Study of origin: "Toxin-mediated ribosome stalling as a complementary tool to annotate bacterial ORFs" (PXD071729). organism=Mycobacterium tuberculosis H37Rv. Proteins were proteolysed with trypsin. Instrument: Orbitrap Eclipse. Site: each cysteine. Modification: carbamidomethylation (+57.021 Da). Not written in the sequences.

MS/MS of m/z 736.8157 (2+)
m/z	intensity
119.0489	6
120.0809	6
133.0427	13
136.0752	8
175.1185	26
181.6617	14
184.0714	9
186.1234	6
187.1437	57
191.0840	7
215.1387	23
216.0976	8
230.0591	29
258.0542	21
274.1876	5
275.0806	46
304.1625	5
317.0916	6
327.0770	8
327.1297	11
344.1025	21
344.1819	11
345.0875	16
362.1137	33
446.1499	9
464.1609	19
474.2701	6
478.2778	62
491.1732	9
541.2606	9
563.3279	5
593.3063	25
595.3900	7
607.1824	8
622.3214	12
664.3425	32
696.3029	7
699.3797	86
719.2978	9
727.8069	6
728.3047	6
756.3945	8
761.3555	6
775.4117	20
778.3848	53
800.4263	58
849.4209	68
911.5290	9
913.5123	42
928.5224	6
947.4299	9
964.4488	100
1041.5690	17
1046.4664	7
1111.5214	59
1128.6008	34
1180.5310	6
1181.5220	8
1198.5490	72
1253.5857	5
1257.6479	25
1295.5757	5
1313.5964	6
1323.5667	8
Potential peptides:
- CNSFDANADGFVR, 99%
Theoretical neutral mass: 1471.6150 Da; Matched intensity: 54%; Backbone bonds with an ion: 10 of 12; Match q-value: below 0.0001; Protein match: Phenolphthiocerol/phthiocerol polyketide synthase subunit D (ppsD, P9WQE3); Position in protein: 258-270; Species: Mycobacterium tuberculosis; Measured neutral mass: 1471.617 Da; Order not fixed by the main ion series: C1-N2, G10-F11
Identified fragments: 120.0809 (imm. F), 133.0427 (a1+), 175.1185 (y1+), 258.0542 (b2-NH3+), 274.1876 (y2+), 275.0806 (b2+), 344.1025 (b3-H2O+), 345.0875 (b3-NH3+), 362.1137 (b3+), 478.2778 (y4+), 491.1732 (b4-H2O+), 593.3063 (y5+), 607.1824 (b5-NH3+), 664.3425 (y6+), 727.8069 (precursor-H2O++), 728.3047 (precursor-NH3++), 761.3555 (y7-NH3+), 778.3848 (y7+), 849.4209 (y8+), 947.4299 (y9-NH3+), 964.4488 (y9+), 1111.5214 (y10+), 1180.5310 (y11-H2O+), 1181.5220 (y11-NH3+), 1198.5490 (y11+), 1295.5757 (y12-NH3+)